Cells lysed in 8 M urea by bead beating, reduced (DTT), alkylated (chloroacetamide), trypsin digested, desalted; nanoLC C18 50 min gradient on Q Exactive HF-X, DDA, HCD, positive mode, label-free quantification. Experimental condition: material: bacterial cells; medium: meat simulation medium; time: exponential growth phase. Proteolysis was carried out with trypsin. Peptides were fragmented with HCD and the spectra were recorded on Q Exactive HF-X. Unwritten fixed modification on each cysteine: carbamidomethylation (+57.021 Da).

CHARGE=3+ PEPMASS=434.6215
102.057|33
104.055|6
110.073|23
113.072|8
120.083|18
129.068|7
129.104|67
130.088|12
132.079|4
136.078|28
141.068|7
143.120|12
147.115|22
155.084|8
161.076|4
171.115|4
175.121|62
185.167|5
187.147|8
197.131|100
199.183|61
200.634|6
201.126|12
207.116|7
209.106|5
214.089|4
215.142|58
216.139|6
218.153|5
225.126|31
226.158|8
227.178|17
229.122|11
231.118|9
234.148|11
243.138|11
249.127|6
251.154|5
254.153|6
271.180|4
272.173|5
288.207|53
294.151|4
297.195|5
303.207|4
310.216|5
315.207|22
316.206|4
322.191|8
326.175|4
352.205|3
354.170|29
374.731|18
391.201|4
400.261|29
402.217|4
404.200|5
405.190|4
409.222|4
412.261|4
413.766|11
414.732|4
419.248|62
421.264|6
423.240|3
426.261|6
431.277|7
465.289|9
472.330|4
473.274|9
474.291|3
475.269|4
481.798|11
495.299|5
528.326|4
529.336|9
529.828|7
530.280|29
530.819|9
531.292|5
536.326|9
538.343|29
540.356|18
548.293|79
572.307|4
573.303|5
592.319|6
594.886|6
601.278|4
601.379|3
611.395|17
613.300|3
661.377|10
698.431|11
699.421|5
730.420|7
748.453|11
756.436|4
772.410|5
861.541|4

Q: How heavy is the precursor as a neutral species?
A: The m/z less the proton mass (1.00728), all multiplied by 3, is 1300.843 Da.

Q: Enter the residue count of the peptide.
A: Number of residues: 12.

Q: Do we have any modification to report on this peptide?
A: Nope.

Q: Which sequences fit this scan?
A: LILTLHAPKPAK [confident]

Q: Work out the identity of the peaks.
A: 110.073 = immonium H, 129.104 = y1-H2O, 130.088 = y1-NH3, 147.115 = y1, 199.183 = a2, 201.126 = y2-NH3, 218.153 = y2, 227.178 = b2, 297.195 = y3-H2O, 315.207 = y3, 322.191 = LHA internal, 352.205 = TLH internal, 374.731 = y7²⁺, 419.248 = LHAP internal, 423.240 = TLHA internal, 431.277 = y8²⁺, 465.289 = LTLH internal, 481.798 = y9²⁺, 529.336 = y10-H2O²⁺, 529.828 = y10-NH3²⁺, 538.343 = y10²⁺, 540.356 = y5, 594.886 = y11²⁺, 611.395 = y6, 748.453 = y7, 861.541 = y8

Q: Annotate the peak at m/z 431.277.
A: m/z 431.277 corresponds to y8²⁺, i.e. the last 8 residues (LHAPKPAK), charge 2+.

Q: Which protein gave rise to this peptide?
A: Acetyl-coenzyme A carboxylase carboxyl transferase subunit beta (accD, A0AAW8REC1, Carnobacterium divergens), residues 276 to 287.

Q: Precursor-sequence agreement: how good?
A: Expected m/z 434.6150; deviation +15.0 ppm.

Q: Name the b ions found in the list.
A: b2.